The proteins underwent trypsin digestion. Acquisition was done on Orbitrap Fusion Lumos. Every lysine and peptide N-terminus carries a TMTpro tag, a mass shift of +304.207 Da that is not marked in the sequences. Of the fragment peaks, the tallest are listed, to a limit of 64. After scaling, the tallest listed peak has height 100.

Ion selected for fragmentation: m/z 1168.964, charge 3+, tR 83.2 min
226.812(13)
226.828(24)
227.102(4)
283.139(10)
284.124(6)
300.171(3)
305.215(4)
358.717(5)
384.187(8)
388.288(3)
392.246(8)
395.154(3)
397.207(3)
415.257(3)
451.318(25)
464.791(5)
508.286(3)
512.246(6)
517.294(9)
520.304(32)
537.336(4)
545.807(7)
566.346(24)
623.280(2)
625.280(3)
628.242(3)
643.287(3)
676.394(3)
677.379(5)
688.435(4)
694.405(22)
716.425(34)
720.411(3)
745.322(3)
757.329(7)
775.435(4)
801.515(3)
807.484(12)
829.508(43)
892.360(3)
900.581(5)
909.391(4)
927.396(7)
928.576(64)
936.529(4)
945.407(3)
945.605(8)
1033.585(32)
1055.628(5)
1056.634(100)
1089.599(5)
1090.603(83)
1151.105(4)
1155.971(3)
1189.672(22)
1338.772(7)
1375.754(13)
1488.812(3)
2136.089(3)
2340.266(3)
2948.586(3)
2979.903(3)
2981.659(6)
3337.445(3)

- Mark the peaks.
  m/z 451.318: y1
m/z 566.346: y2
m/z 694.405: y3
m/z 807.484: y4
m/z 936.529: y5
m/z 1033.585: y6
m/z 517.294: y6++
m/z 1090.603: y7
m/z 545.807: y7++
m/z 1189.672: y8
m/z 1375.754: y9
m/z 392.246: b1
m/z 520.304: b2
m/z 716.425: b4
m/z 829.508: b5
m/z 928.576: b6
m/z 1056.634: b7
m/z 1338.772: b10
m/z 676.394: y3-H2O
m/z 677.379: y3-NH3
m/z 508.286: y6-H2O++
m/z 801.515: a5
m/z 900.581: a6
m/z 227.102: internal PE
m/z 283.139: internal QPG
m/z 284.124: internal GPE
m/z 300.171: internal LW
m/z 384.187: internal PGQT
m/z 397.207: internal GPEI
m/z 512.246: internal PGQTGA
m/z 537.336: internal PVLVQ
m/z 305.215: cleaved tag

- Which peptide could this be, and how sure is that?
  1. SQPVLVQPGQTGAM(+15.99)NSTLWVGPEIQDK | 0.99

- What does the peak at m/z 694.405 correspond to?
  Peak m/z 694.405 -> y3: the last 3 residues (QDK), charge 1+.

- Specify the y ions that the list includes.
  y1, y2, y3, y4, y5, y6, y7, y8 and y9.

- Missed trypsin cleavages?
  None were missed.